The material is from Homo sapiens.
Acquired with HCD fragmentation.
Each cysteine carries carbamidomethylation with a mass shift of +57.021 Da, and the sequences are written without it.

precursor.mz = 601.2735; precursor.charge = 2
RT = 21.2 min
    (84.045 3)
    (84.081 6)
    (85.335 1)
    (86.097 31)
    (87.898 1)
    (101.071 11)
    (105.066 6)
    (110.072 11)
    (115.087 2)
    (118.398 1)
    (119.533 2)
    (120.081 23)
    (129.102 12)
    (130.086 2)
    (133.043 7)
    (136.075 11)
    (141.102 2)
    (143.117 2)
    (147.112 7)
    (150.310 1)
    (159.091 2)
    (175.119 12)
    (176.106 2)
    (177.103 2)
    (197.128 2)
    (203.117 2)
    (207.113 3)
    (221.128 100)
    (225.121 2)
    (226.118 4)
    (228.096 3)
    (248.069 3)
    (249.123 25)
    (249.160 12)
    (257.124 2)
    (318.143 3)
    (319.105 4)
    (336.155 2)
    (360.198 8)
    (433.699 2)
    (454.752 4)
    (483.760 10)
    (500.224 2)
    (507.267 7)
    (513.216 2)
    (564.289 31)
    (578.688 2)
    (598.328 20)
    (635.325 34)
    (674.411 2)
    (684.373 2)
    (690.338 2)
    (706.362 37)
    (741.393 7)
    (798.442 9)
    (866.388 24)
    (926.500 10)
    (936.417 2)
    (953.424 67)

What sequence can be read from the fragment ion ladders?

Precursor m/z 601.2735, charge 2+, neutral mass 1200.532 Da.

From a start of water plus a proton (19.018), the y ions read from the C-terminal end:
y1 175.119: +156.101 = R
y3 360.198: +185.079 = a gap consistent with A + N, or G + Q
y4 507.267: +147.069 = F
y5 564.289: +57.022 = G
y6 635.325: +71.036 = A
y7 706.362: +71.037 = A
y8 866.388: +160.026 = C(+57.02)
y9 953.424: +87.036 = S
Delta (MH+ - last y): 248.12 = a gap consistent with F + T

Reading from the N-terminal end, the b series starts at a proton (1.007):
b2 249.123: +248.116 = a gap consistent with F + T
b3 336.155: +87.032 = S

Sequence with mass gaps: [248.116 Da]SCAAGF[185.079 Da]R.

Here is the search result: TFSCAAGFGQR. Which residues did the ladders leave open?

Gap 248.116 -> TF (248.116)
Gap 185.079 -> GQ (185.080)
The peptide's calculated mass is 1200.535 Da.

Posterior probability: 99%
Fragment assignments: 84.045 (imm. Q-NH3), 101.071 (imm. Q), 120.081 (imm. F), 133.043 (imm. C(cam)), 175.119 (y1), 221.128 (a2), 248.069 (SC internal), 249.123 (b2), 318.143 (b3-H2O), 319.105 (SCA internal), 336.155 (b3), 360.198 (y3), 433.699 (y8++), 507.267 (y4), 564.289 (y5), 635.325 (y6), 706.362 (y7), 866.388 (y8), 953.424 (y9)